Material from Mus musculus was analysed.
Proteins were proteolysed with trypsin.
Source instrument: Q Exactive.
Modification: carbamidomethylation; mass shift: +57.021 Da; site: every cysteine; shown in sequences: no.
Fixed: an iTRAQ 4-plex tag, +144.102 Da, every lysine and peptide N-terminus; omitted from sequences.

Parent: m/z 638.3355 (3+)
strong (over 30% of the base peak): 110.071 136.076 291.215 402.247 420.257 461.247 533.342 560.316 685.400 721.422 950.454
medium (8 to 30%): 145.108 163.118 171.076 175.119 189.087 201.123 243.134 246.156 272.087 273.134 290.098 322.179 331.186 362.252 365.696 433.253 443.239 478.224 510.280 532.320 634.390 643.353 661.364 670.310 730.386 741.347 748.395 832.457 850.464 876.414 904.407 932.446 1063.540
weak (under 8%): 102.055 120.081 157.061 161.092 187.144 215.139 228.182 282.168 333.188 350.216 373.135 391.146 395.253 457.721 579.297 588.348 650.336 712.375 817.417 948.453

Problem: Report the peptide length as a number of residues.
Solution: It contains 15 residues.

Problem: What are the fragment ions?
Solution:
- y1, 291.215
- y2, 420.257
- y3, 533.342
- y4, 634.390
- y5, 721.422
- y6, 850.464
- b1, 246.156
- b2, 333.188
- b3, 461.247
- b4, 560.316
- b5, 661.364
- b6, 748.395
- b8, 950.454
- b9, 1063.540
- y2-H2O, 402.247
- y6-H2O, 832.457
- b3-H2O, 443.239
- b5-H2O, 643.353
- b6-H2O, 730.386
- b7-H2O, 817.417
- b8-H2O, 932.446
- a3, 433.253
- a4, 532.320
- internal TS-CO, 161.092
- internal TS-H2O, 171.076
- internal TL-CO, 187.144
- internal TS, 189.087
- internal VT, 201.123
- internal TL, 215.139
- internal LE, 243.134
- internal SSD-H2O, 272.087
- internal SSD, 290.098
- internal TSSD, 391.146
- imm. E, 102.055
- cleaved tag, 145.108

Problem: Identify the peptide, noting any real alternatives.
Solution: TSQVTSSDLESTLEK
Probability: 0.99